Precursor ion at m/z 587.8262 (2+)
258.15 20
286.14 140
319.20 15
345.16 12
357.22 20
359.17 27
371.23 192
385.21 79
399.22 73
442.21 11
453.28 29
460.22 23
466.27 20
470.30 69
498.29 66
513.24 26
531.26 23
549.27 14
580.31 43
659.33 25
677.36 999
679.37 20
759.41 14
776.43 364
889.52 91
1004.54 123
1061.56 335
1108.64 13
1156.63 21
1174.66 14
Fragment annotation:
319.20: y3 +TAK
466.27: y4 +F
580.31: y5 +N
677.36: y6 +P
776.43: y7 +V
889.52: y8 +I
1004.54: y9 +D
1061.56: y10 +G
286.14: b3 +IGD
399.22: b4 +I
498.29: b5 +V
759.41: y7-NH3
258.15: a3
371.23: a4
470.30: a5
359.17: internal PNF
385.21: internal GDIV
460.22: internal PNFT
Proposed peptide: IGDIVPNFTAK
Confidence: confident
Theoretical neutral mass: 1173.6394 Da | Share of listed intensity explained: 92% | Bond coverage: 8 of 10 | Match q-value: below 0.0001

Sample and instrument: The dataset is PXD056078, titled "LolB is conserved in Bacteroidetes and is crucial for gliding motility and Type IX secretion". The sample comes from Flavobacterium johnsoniae. The digestion used trypsin. The experiment used timsTOF Pro as its mass spectrometer.